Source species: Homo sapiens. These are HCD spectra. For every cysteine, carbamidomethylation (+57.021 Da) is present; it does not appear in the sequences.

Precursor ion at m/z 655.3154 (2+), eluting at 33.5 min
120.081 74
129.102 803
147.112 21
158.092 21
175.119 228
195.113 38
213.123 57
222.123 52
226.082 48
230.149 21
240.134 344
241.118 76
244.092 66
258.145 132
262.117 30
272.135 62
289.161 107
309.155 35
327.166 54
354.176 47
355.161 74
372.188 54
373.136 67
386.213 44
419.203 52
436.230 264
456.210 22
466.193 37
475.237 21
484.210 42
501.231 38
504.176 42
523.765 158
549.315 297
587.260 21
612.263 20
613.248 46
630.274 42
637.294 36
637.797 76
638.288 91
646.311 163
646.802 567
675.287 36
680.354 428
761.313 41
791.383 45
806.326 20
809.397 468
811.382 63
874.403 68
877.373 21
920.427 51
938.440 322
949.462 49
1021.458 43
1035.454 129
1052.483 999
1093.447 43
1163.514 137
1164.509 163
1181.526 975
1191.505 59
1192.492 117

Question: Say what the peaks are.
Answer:
- y1 +R, 175.12
- y2 +N, 289.16
- y3 +F, 436.23
- y4 +L, 549.32
- y5 +M, 680.35
- y6 +E, 809.40
- y7 +E, 938.44
- y8 +N, 1052.48
- y9 +E, 1181.53
- b2 +KE, 258.15
- b3 +N, 372.19
- b4 +E, 501.23
- b5 +E, 630.27
- b6 +M, 761.31
- b7 +L, 874.40
- b8 +F, 1021.46
- y1-NH3, 158.09
- y2-NH3, 272.14
- y3-NH3, 419.20
- y6-H2O, 791.38
- y7-H2O, 920.43
- y8-NH3, 1035.45
- y9-H2O, 1163.51
- y9-NH3, 1164.51
- b2-H2O, 240.13
- b2-NH3, 241.12
- b3-H2O, 354.18
- b3-NH3, 355.16
- b5-H2O, 612.26
- b5-NH3, 613.25
- a2, 230.15
- precursor-H2O++, 646.31
- precursor-NH3++, 646.80
- int. EN-H2O, 226.08
- int. EN, 244.09
- int. FN, 262.12
- int. ENE, 373.14
- int. NEEM, 504.18
- imm F, 120.08

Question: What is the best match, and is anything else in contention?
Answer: KENEEMLFNR
Conf.: 99%

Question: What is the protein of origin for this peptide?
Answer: Carboxypeptidase A2 (CPA2, P48052), residues 101 to 110.

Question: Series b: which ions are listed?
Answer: b2, b3, b4, b5, b6, b7 and b8.

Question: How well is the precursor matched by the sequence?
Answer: The expected m/z is 655.3139, making the error +2.3 ppm.

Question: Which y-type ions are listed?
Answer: y1, y2, y3, y4, y5, y6, y7, y8 and y9.